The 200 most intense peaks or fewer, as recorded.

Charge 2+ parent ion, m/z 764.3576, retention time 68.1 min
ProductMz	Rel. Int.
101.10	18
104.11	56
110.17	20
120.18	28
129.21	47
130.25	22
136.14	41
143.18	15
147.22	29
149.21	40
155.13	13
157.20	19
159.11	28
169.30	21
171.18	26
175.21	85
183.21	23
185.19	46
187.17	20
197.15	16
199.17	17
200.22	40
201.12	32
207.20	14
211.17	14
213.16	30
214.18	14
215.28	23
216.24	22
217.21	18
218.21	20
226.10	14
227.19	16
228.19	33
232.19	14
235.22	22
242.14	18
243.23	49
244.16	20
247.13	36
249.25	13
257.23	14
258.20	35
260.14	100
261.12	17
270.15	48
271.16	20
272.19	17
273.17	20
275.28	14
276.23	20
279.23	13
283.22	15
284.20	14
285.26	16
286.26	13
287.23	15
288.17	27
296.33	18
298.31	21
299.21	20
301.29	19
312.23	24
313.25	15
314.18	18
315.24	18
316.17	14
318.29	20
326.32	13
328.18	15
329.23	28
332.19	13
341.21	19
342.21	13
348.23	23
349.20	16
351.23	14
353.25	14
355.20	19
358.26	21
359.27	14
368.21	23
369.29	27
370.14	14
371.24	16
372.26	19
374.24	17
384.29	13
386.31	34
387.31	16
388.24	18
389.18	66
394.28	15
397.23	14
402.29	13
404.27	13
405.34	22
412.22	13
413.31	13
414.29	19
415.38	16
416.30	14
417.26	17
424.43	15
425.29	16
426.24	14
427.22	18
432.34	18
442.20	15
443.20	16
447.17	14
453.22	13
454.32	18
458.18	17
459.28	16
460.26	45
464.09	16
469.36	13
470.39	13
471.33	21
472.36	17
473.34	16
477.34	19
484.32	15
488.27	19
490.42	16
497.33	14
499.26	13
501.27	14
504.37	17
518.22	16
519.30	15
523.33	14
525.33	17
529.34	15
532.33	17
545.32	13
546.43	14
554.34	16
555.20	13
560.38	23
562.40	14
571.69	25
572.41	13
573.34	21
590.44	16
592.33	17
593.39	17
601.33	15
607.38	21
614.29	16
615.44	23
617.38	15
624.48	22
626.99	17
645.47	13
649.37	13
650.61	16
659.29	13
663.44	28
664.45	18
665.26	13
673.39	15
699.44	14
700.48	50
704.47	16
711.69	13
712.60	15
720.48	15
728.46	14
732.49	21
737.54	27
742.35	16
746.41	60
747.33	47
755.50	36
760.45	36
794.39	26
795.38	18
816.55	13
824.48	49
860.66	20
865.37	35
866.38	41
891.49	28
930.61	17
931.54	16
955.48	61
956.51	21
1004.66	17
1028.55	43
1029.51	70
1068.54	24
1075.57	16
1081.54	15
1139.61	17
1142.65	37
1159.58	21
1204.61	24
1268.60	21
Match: MQEALMSLM[+15.9949]QMAK
Estimated confidence: 0.80
Alternative assignments: MQEALMSLMQM[+15.9949]AK (0.15)
Localization is not certain.
Annotation under the best match:
m/z 129.21: y1-H2O
m/z 147.22: y1
m/z 200.22: y2-H2O
m/z 218.21: y2
m/z 232.19: a2
m/z 242.14: b2-H2O
m/z 260.14: b2
m/z 349.20: y3
m/z 389.18: b3
m/z 442.20: b4-H2O
m/z 443.20: b4-NH3
m/z 460.26: b4
m/z 477.34: y4
m/z 545.32: a5
m/z 573.34: b5
m/z 755.50: p-H2O++
m/z 824.48: y7
m/z 955.48: y8
m/z 956.51: y8 isotope
m/z 1068.54: y9
m/z 1139.61: y10
m/z 1268.60: y11

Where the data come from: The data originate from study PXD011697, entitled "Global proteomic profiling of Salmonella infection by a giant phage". The sample under study is from Salmonella phage SPN3US. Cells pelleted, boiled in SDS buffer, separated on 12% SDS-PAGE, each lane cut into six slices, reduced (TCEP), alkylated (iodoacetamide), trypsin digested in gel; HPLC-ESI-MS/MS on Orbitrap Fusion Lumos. Recorded for this sample: material: cells; medium: M9CA medium with glucose. The protease here was trypsin. The peptides were measured on Orbitrap Fusion Lumos. MS2 resolution: low (0.5 m/z tolerance).